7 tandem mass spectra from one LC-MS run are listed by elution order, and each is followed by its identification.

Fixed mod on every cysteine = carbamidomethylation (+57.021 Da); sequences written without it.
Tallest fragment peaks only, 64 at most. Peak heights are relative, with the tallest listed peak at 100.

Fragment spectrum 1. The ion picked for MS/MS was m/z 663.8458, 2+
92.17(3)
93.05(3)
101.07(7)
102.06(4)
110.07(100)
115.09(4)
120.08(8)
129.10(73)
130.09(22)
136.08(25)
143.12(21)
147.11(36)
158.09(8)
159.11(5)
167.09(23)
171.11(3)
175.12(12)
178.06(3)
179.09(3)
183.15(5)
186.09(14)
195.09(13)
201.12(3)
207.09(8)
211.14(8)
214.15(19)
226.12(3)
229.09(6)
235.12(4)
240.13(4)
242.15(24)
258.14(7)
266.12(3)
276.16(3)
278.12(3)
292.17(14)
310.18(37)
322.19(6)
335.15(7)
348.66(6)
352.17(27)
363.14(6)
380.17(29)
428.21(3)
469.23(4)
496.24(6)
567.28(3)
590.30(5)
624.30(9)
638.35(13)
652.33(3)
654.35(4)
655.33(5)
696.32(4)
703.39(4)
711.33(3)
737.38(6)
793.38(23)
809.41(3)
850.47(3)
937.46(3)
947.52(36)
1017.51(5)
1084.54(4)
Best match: NAGHPLLGAADYK, probability 0.99
Species: Aliivibrio salmonicida | Neutral mass: 1325.677 Da
Peaks accounted for:
92.17(3) (?)
93.05(3) (?)
101.07(7) (?)
102.06(4) (?)
110.07(100) (imm H)
115.09(4) (?)
120.08(8) (?)
129.10(73) (y1-H2O)
130.09(22) (y1-NH3)
136.08(25) (imm Y)
143.12(21) (internal-LG-CO)
147.11(36) (y1)
158.09(8) (a2)
159.11(5) (?)
167.09(23) (internal-GH-CO)
171.11(3) (internal-LG)
175.12(12) (?)
178.06(3) (?)
179.09(3) (?)
183.15(5) (internal-PL-CO)
186.09(14) (b2)
195.09(13) (internal-GH)
201.12(3) (?)
207.09(8) (?)
211.14(8) (internal-PL)
214.15(19) (?)
226.12(3) (?)
229.09(6) (?)
235.12(4) (internal-HP)
240.13(4) (?)
242.15(24) (internal-LGA)
258.14(7) (?)
266.12(3) (internal-AGH)
276.16(3) (?)
278.12(3) (?)
292.17(14) (y2-H2O)
310.18(37) (y2)
322.19(6) (?)
335.15(7) (?)
348.66(6) (?)
352.17(27) (a4)
363.14(6) (b4-NH3)
380.17(29) (b4)
428.21(3) (?)
469.23(4) (?)
496.24(6) (y4)
567.28(3) (y5)
590.30(5) (b6)
624.30(9) (y6)
638.35(13) (?)
652.33(3) (?)
654.35(4) (?)
655.33(5) (parent-NH3++)
696.32(4) (?)
703.39(4) (b7)
711.33(3) (?)
737.38(6) (y7)
793.38(23) (?)
809.41(3) (?)
850.47(3) (y8)
937.46(3) (?)
947.52(36) (y9)
1017.51(5) (b11)
1084.54(4) (?)

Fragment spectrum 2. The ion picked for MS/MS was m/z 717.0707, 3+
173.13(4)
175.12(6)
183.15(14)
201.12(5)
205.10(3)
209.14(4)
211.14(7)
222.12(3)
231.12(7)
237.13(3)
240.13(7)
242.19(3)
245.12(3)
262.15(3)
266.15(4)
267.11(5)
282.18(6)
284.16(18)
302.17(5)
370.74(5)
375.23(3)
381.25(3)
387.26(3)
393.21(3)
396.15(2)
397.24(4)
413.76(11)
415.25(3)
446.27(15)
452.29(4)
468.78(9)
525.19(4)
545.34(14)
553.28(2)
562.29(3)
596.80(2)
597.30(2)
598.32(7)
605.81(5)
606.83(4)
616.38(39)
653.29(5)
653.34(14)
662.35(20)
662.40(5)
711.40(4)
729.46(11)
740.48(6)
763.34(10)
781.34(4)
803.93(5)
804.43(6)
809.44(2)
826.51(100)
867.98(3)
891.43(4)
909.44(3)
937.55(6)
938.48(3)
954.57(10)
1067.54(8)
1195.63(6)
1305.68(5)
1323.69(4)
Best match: ISTLKHEEEKQPIAVAISR, probability 0.99
Species: Aliivibrio salmonicida | Neutral mass: 2148.190 Da
Peaks accounted for:
173.13(4) (a2)
175.12(6) (y1)
183.15(14) (internal-PI-CO)
201.12(5) (b2)
205.10(3) (?)
209.14(4) (?)
211.14(7) (internal-PI)
222.12(3) (?)
231.12(7) (?)
237.13(3) (?)
240.13(7) (?)
242.19(3) (internal-LK)
245.12(3) (y2-NH3)
262.15(3) (y2)
266.15(4) (?)
267.11(5) (internal-HE)
282.18(6) (internal-PIA)
284.16(18) (b3-H2O)
302.17(5) (b3)
370.74(5) (?)
375.23(3) (y3)
381.25(3) (internal-PIAV)
387.26(3) (a4)
393.21(3) (?)
396.15(2) (internal-HEE)
397.24(4) (b4-H2O)
413.76(11) (y8++)
415.25(3) (b4)
446.27(15) (y4)
452.29(4) (internal-PIAVA)
468.78(9) (y9-H2O++)
525.19(4) (internal-HEEE)
545.34(14) (y5)
553.28(2) (?)
562.29(3) (?)
596.80(2) (?)
597.30(2) (?)
598.32(7) (b10++)
605.81(5) (?)
606.83(4) (?)
616.38(39) (y6)
653.29(5) (?)
653.34(14) (b11-H2O++)
662.35(20) (b11++)
662.40(5) (b6-H2O)
711.40(4) (parent-NH3+++)
729.46(11) (y7)
740.48(6) (?)
763.34(10) (?)
781.34(4) (?)
803.93(5) (y14++)
804.43(6) (y14++ isotope)
809.44(2) (?)
826.51(100) (y8)
867.98(3) (y15++)
891.43(4) (?)
909.44(3) (?)
937.55(6) (y9-NH3)
938.48(3) (?)
954.57(10) (y9)
1067.54(8) (b9)
1195.63(6) (b10)
1305.68(5) (b11-H2O)
1323.69(4) (b11)

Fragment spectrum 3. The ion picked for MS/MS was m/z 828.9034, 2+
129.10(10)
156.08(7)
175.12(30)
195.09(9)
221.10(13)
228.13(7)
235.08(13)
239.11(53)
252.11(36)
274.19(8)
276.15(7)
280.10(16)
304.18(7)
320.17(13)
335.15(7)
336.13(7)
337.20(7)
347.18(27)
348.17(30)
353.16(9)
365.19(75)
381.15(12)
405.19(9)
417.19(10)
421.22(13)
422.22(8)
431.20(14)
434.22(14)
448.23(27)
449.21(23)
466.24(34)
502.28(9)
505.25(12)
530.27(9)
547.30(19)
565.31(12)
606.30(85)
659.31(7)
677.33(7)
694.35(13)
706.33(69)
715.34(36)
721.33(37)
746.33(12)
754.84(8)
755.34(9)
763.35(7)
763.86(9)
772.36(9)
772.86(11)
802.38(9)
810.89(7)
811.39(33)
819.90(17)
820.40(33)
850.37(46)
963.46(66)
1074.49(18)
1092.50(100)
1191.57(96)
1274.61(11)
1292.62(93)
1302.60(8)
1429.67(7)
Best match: INHTVELEDTACVR, probability 0.99
Species: Aliivibrio salmonicida | Neutral mass: 1655.792 Da
Peaks accounted for:
129.10(10) (?)
156.08(7) (?)
175.12(30) (y1)
195.09(9) (?)
221.10(13) (internal-HT-H2O)
228.13(7) (b2)
235.08(13) (?)
239.11(53) (internal-HT)
252.11(36) (internal-NH)
274.19(8) (y2)
276.15(7) (?)
280.10(16) (?)
304.18(7) (?)
320.17(13) (?)
335.15(7) (internal-NHT-H2O)
336.13(7) (?)
337.20(7) (a3)
347.18(27) (b3-H2O)
348.17(30) (b3-NH3)
353.16(9) (internal-NHT)
365.19(75) (b3)
381.15(12) (?)
405.19(9) (?)
417.19(10) (y3-NH3)
421.22(13) (?)
422.22(8) (?)
431.20(14) (?)
434.22(14) (y3)
448.23(27) (b4-H2O)
449.21(23) (b4-NH3)
466.24(34) (b4)
502.28(9) (?)
505.25(12) (y4)
530.27(9) (?)
547.30(19) (b5-H2O)
565.31(12) (b5)
606.30(85) (y5)
659.31(7) (?)
677.33(7) (b6-NH3)
694.35(13) (b6)
706.33(69) (y12-H2O++)
715.34(36) (y12++)
721.33(37) (y6)
746.33(12) (?)
754.84(8) (?)
755.34(9) (?)
763.35(7) (y13-H2O++)
763.86(9) (y13-NH3++)
772.36(9) (y13++)
772.86(11) (y13++ isotope)
802.38(9) (?)
810.89(7) (?)
811.39(33) (?)
819.90(17) (parent-H2O++)
820.40(33) (parent-NH3++)
850.37(46) (y7)
963.46(66) (y8)
1074.49(18) (y9-H2O)
1092.50(100) (y9)
1191.57(96) (y10)
1274.61(11) (y11-H2O)
1292.62(93) (y11)
1302.60(8) (?)
1429.67(7) (y12)

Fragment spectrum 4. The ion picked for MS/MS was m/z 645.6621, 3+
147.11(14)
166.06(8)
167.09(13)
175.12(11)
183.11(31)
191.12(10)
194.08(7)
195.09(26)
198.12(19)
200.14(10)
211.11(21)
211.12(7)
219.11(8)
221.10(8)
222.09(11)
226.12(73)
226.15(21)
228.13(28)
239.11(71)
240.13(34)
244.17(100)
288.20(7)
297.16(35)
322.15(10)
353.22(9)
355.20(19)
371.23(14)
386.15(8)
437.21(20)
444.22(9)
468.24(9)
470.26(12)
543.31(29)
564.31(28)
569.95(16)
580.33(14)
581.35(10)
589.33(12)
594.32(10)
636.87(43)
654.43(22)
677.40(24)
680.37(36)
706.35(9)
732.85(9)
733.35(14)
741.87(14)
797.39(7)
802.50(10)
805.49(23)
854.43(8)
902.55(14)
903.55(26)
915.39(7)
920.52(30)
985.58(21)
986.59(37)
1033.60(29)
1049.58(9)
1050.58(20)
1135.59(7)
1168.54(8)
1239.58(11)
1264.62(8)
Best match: LNPQAFENNNIHGLEPK, probability 0.99
Species: Aliivibrio salmonicida | Neutral mass: 1933.964 Da
Peaks accounted for:
147.11(14) (y1)
166.06(8) (?)
167.09(13) (?)
175.12(11) (?)
183.11(31) (?)
191.12(10) (?)
194.08(7) (?)
195.09(26) (?)
198.12(19) (?)
200.14(10) (a2)
211.11(21) (b2-NH3)
211.12(7) (?)
219.11(8) (?)
221.10(8) (?)
222.09(11) (?)
226.12(73) (?)
226.15(21) (y2-H2O)
228.13(28) (b2)
239.11(71) (?)
240.13(34) (?)
244.17(100) (y2)
288.20(7) (?)
297.16(35) (internal-PQA)
322.15(10) (?)
353.22(9) (?)
355.20(19) (y3-H2O)
371.23(14) (?)
386.15(8) (?)
437.21(20) (internal-HGLE)
444.22(9) (internal-PQAF)
468.24(9) (?)
470.26(12) (?)
543.31(29) (y5)
564.31(28) (?)
569.95(16) (y15+++)
580.33(14) (?)
581.35(10) (?)
589.33(12) (?)
594.32(10) (?)
636.87(43) (?)
654.43(22) (?)
677.40(24) (?)
680.37(36) (y6)
706.35(9) (y12++)
732.85(9) (?)
733.35(14) (y13-NH3++)
741.87(14) (y13++)
797.39(7) (y14-NH3++)
802.50(10) (?)
805.49(23) (?)
854.43(8) (y15++)
902.55(14) (?)
903.55(26) (?)
915.39(7) (?)
920.52(30) (?)
985.58(21) (?)
986.59(37) (?)
1033.60(29) (?)
1049.58(9) (?)
1050.58(20) (?)
1135.59(7) (y10)
1168.54(8) (?)
1239.58(11) (?)
1264.62(8) (y11)
Probable second peptide in the scan: THM[Oxidation]TFPVLLGR [z=2] - y1 175.12 | b2 239.11 | b3 386.15 | y6 654.43 | y8 902.55 | y9 1049.58

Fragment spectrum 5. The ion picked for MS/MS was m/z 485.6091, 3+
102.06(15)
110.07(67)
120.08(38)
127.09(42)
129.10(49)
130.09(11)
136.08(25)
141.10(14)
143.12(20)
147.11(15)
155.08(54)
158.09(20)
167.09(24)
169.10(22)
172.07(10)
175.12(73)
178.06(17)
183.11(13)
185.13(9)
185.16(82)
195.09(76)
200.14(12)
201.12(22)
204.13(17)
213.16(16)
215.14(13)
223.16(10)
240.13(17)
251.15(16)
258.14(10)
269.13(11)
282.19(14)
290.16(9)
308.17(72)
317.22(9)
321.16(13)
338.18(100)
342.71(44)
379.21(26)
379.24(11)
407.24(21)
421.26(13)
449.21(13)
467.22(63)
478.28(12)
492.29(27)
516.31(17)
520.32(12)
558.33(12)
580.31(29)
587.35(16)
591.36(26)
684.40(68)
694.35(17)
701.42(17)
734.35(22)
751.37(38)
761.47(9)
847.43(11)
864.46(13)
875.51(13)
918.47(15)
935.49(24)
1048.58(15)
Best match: VIGHLALGNLEYR, probability 0.99
Species: Aliivibrio salmonicida | Neutral mass: 1453.805 Da
Peaks accounted for:
102.06(15) (imm E)
110.07(67) (imm H)
120.08(38) (?)
127.09(42) (?)
129.10(49) (?)
130.09(11) (?)
136.08(25) (imm Y)
141.10(14) (?)
143.12(20) (?)
147.11(15) (?)
155.08(54) (?)
158.09(20) (y1-NH3)
167.09(24) (internal-GH-CO)
169.10(22) (?)
172.07(10) (internal-GN)
175.12(73) (y1)
178.06(17) (?)
183.11(13) (?)
185.13(9) (internal-LA)
185.16(82) (a2)
195.09(76) (internal-GH)
200.14(12) (?)
201.12(22) (?)
204.13(17) (?)
213.16(16) (b2)
215.14(13) (?)
223.16(10) (internal-HL-CO)
240.13(17) (?)
251.15(16) (internal-HL)
258.14(10) (?)
269.13(11) (?)
282.19(14) (?)
290.16(9) (?)
308.17(72) (internal-IGH)
317.22(9) (?)
321.16(13) (y2-NH3)
338.18(100) (y2)
342.71(44) (?)
379.21(26) (internal-GHLA)
379.24(11) (a4)
407.24(21) (b4)
421.26(13) (internal-IGHL)
449.21(13) (y3-H2O)
467.22(63) (y3)
478.28(12) (?)
492.29(27) (?)
516.31(17) (?)
520.32(12) (b5)
558.33(12) (?)
580.31(29) (y4)
587.35(16) (?)
591.36(26) (b6)
684.40(68) (?)
694.35(17) (y5)
701.42(17) (?)
734.35(22) (y6-NH3)
751.37(38) (y6)
761.47(9) (b8)
847.43(11) (y7-NH3)
864.46(13) (y7)
875.51(13) (b9)
918.47(15) (y8-NH3)
935.49(24) (y8)
1048.58(15) (y9)

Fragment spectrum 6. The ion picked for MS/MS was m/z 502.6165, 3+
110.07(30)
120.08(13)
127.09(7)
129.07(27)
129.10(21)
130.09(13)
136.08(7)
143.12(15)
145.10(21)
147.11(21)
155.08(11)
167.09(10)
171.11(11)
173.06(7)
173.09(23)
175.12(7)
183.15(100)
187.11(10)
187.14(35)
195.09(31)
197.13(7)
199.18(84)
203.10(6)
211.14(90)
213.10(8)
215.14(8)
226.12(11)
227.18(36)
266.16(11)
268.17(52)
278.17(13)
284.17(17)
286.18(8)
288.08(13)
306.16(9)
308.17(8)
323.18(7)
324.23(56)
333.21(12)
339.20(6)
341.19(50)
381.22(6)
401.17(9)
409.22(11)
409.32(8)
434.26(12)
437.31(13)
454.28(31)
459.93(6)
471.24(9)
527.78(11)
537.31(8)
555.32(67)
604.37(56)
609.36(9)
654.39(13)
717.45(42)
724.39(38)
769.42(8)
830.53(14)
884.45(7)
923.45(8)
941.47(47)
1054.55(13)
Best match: GAPLLIGDDVTIGHK, probability 0.99
Species: Aliivibrio salmonicida | Neutral mass: 1504.828 Da
Peaks accounted for:
110.07(30) (imm H)
120.08(13) (?)
127.09(7) (?)
129.07(27) (b2)
129.10(21) (y1-H2O)
130.09(13) (y1-NH3)
136.08(7) (?)
143.12(15) (?)
145.10(21) (?)
147.11(21) (y1)
155.08(11) (?)
167.09(10) (?)
171.11(11) (?)
173.06(7) (?)
173.09(23) (?)
175.12(7) (?)
183.15(100) (?)
187.11(10) (?)
187.14(35) (?)
195.09(31) (?)
197.13(7) (?)
199.18(84) (?)
203.10(6) (?)
211.14(90) (?)
213.10(8) (?)
215.14(8) (?)
226.12(11) (b3)
227.18(36) (?)
266.16(11) (y2-H2O)
268.17(52) (?)
278.17(13) (y5++)
284.17(17) (y2)
286.18(8) (?)
288.08(13) (internal-GDD)
306.16(9) (?)
308.17(8) (internal-IGH)
323.18(7) (y3-H2O)
324.23(56) (internal-PLL)
333.21(12) (?)
339.20(6) (b4)
341.19(50) (y3)
381.22(6) (?)
401.17(9) (internal-IGDD)
409.22(11) (internal-TIGH)
409.32(8) (?)
434.26(12) (?)
437.31(13) (internal-PLLI)
454.28(31) (y4)
459.93(6) (y13+++)
471.24(9) (y9++)
527.78(11) (y10++)
537.31(8) (y5-H2O)
555.32(67) (y5)
604.37(56) (?)
609.36(9) (internal-PLLIGD)
654.39(13) (y6)
717.45(42) (?)
724.39(38) (?)
769.42(8) (y7)
830.53(14) (?)
884.45(7) (y8)
923.45(8) (y9-H2O)
941.47(47) (y9)
1054.55(13) (y10)
Probable second peptide in the scan: ATILGLTSVK [z=2] - b2 173.09 | b3 286.18 | y3 333.21 | y4 434.26 | y6 604.37 | y7 717.45 | y8 830.53

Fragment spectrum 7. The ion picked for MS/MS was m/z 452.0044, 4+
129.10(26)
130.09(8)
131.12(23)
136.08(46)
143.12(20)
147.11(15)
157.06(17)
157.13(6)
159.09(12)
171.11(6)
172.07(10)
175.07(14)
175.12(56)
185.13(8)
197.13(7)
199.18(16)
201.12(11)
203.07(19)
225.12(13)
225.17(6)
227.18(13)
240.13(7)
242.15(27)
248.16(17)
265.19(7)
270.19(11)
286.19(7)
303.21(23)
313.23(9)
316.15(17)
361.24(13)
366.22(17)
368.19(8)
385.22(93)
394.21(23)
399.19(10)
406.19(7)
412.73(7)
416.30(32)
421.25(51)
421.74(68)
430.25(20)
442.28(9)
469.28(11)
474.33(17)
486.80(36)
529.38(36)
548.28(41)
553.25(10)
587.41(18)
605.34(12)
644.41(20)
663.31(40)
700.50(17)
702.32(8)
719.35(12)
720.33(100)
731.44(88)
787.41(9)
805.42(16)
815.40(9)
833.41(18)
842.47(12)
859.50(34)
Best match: RLDYDGIIQSDILKR, probability 0.99
Species: Aliivibrio salmonicida | Neutral mass: 1803.988 Da
Peaks accounted for:
129.10(26) (?)
130.09(8) (?)
131.12(23) (?)
136.08(46) (imm Y)
143.12(20) (internal-GI-CO)
147.11(15) (?)
157.06(17) (?)
157.13(6) (?)
159.09(12) (?)
171.11(6) (internal-GI)
172.07(10) (?)
175.07(14) (internal-SD-CO)
175.12(56) (y1)
185.13(8) (?)
197.13(7) (?)
199.18(16) (internal-II-CO)
201.12(11) (?)
203.07(19) (internal-SD)
225.12(13) (?)
225.17(6) (?)
227.18(13) (internal-II)
240.13(7) (?)
242.15(27) (internal-IQ)
248.16(17) (?)
265.19(7) (y4++)
270.19(11) (b2)
286.19(7) (y2-NH3)
303.21(23) (y2)
313.23(9) (?)
316.15(17) (internal-SDI)
361.24(13) (?)
366.22(17) (y6++)
368.19(8) (b3-NH3)
385.22(93) (b3)
394.21(23) (?)
399.19(10) (?)
406.19(7) (?)
412.73(7) (?)
416.30(32) (y3)
421.25(51) (y7-H2O++)
421.74(68) (y7-NH3++)
430.25(20) (y7++)
442.28(9) (?)
469.28(11) (?)
474.33(17) (?)
486.80(36) (y8++)
529.38(36) (y4)
548.28(41) (b4)
553.25(10) (?)
587.41(18) (?)
605.34(12) (?)
644.41(20) (y5)
663.31(40) (b5)
700.50(17) (?)
702.32(8) (b6-H2O)
719.35(12) (?)
720.33(100) (b6)
731.44(88) (y6)
787.41(9) (?)
805.42(16) (a7)
815.40(9) (b7-H2O)
833.41(18) (b7)
842.47(12) (y7-NH3)
859.50(34) (y7)

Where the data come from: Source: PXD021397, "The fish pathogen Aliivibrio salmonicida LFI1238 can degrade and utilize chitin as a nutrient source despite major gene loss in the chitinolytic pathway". Biological source: Aliivibrio salmonicida LFI1238. The study tests whether the fish pathogen Aliivibrio salmonicida LFI1238 can degrade and use chitin despite gene decay in its chitinolytic pathway. Proteomics was done on cultures grown on beta-chitin as the sole carbon source, split into supernatant, cell pellet and substrate-bound fractions, to detect the chitinase and lytic polysaccharide monooxygenases. The sample: strain: LFI1238; medium: minimal medium with 1% beta-chitin as sole carbon source; time: mid-exponential phase. Proteins were subjected to digestion with trypsin. Precursors were fragmented using HCD; instrument: Q Exactive.